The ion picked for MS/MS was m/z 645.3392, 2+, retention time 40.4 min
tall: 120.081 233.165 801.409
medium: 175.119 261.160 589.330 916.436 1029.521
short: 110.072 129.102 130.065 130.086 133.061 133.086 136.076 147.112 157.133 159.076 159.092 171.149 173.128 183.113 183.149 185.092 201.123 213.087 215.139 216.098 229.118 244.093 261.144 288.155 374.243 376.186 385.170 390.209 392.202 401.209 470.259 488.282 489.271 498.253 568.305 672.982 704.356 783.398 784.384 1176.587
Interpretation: LFLDPDTAIER
Estimated confidence: 99%
Mods: none
Calculated mass: 1288.6663 Da
Matched intensity: 89%
Bond coverage: 8 of 10
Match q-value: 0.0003
Source protein: Enhancer of filamentation 1 (NEDD9, Q14511)
Species: Homo sapiens
Order taken from the database: A8-E10
Ions assigned: 175.119 is y1, 488.282 is y4, 589.330 is y5, 704.356 is y6, 801.409 is y7, 401.209 is y7 2+, 916.436 is y8, 1029.521 is y9, 1176.587 is y10, 261.160 is b2, 374.243 is b3, 489.271 is b4, 783.398 is y7-H2O, 392.202 is y7-H2O 2+, 784.384 is b7-H2O, 233.165 is a2, 185.092 is internal DP-CO, 201.123 is internal LD-CO, 213.087 is internal DP, 229.118 is internal LD, 376.186 is internal FLD, 385.170 is internal PDTA, 498.253 is internal PDTAI, 120.081 is immonium F

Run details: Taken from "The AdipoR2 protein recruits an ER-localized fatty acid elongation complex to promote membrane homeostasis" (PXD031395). Organisms in this study: Caenorhabditis elegans and Homo sapiens. Experimental condition: strain: HEK293; material: cells; genotype: HA::AdipoR2 stable expression; extract: anti-HA immunoprecipitate; method: Q Exactive HF, HCD. Digestion of the proteins employed trypsin. Fragmentation: HCD.